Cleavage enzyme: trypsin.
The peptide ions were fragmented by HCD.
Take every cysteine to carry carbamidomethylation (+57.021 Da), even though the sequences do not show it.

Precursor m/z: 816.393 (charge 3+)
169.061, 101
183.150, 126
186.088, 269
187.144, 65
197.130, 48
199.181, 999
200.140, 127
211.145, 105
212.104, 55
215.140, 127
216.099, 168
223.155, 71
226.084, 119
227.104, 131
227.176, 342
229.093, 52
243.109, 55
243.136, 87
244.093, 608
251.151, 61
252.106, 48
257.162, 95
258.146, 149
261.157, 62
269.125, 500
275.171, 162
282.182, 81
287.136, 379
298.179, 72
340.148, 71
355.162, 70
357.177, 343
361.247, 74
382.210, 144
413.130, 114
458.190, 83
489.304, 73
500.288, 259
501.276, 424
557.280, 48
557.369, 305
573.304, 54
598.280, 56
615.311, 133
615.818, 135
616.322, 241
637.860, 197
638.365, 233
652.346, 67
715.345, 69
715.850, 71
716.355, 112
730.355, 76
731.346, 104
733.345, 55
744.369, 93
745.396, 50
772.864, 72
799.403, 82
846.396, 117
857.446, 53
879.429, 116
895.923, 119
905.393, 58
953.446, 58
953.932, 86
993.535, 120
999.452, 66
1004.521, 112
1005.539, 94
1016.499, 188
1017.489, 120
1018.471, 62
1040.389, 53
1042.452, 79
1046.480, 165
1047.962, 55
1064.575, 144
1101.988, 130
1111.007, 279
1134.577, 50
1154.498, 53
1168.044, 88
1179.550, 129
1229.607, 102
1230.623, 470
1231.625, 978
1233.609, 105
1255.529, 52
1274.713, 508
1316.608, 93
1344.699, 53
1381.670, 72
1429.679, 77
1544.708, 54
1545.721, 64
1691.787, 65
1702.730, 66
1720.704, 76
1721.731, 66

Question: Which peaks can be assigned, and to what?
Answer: 199.181 -> a(2) | 501.276 -> y(4) | 227.176 -> b(2) | 1111.007 -> y(18)^2+ | 1016.499 -> y(8) | 1046.480 -> y(17)^2+ | 275.171 -> y(2) | 258.146 -> y(2)-NH3 | 615.311 -> y(5) | 1101.988 -> y(18)-H2O^2+ | 1179.550 -> y(9) | 895.923 -> y(14)^2+ | 846.396 -> y(13)^2+ | 879.429 -> y(7) | 716.355 -> y(6) | 257.162 -> y(2)-H2O | 1316.608 -> y(10) | 1429.679 -> y(11) | 772.864 -> y(12)^2+ | 715.850 -> y(11)^2+ iso1 | 355.162 -> internal-PEQ | 715.345 -> y(11)^2+ | 999.452 -> y(8)-NH3 | 1691.787 -> y(13) | 1545.721 -> y(12) iso1 | 1018.471 -> b(9) | 953.446 -> y(15)^2+ | 598.280 -> y(5)-NH3 | 1544.708 -> y(12)

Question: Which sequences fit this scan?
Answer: IIEGEDVFDLHYHYTNPEQK, probability 0.99